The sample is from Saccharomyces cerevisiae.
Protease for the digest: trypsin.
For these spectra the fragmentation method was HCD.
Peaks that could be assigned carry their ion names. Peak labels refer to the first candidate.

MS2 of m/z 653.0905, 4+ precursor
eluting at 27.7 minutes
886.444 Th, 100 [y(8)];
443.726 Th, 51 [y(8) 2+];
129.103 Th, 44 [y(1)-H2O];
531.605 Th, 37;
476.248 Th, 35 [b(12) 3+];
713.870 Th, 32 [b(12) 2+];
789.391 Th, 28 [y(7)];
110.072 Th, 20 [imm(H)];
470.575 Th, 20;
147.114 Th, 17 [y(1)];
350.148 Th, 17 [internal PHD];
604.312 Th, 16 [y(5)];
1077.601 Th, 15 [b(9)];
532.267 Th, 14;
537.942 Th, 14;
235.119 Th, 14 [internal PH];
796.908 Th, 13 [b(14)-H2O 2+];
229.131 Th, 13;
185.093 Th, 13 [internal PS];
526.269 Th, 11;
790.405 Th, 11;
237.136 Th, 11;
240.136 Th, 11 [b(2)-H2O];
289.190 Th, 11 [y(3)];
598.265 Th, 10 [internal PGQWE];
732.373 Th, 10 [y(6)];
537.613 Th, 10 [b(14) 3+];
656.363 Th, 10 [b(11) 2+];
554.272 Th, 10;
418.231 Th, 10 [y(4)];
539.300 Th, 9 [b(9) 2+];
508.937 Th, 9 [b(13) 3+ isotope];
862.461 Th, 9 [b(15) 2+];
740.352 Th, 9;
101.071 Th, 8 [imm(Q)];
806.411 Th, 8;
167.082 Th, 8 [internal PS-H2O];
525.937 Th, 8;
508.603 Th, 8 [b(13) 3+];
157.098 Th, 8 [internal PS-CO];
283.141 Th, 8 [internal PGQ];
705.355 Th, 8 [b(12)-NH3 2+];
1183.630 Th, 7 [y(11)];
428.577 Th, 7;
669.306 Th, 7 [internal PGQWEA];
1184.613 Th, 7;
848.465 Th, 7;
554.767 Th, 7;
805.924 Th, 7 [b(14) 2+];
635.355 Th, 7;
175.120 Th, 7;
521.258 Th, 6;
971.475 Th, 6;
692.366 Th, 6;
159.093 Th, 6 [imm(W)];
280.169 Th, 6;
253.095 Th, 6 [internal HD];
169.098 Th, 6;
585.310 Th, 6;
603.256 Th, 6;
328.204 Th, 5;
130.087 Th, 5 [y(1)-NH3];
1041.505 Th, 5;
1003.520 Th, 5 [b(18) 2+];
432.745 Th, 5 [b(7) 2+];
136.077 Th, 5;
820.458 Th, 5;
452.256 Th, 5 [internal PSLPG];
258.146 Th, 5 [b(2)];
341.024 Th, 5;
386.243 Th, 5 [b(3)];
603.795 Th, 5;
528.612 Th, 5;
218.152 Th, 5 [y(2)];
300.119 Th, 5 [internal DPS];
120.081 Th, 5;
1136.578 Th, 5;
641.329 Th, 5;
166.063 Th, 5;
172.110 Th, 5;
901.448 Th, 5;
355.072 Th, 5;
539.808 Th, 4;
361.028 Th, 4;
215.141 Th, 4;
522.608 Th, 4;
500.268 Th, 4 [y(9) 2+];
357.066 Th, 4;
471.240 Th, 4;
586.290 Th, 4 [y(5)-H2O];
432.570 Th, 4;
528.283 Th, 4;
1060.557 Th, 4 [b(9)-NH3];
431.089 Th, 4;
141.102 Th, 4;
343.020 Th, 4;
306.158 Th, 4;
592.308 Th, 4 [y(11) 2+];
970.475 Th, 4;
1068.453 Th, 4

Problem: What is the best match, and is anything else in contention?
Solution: KEKPMLHNVPHDPSLPGQWEAAK
ID confidence: confident

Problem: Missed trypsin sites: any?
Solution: No cut occurred after K1, so the count is 1.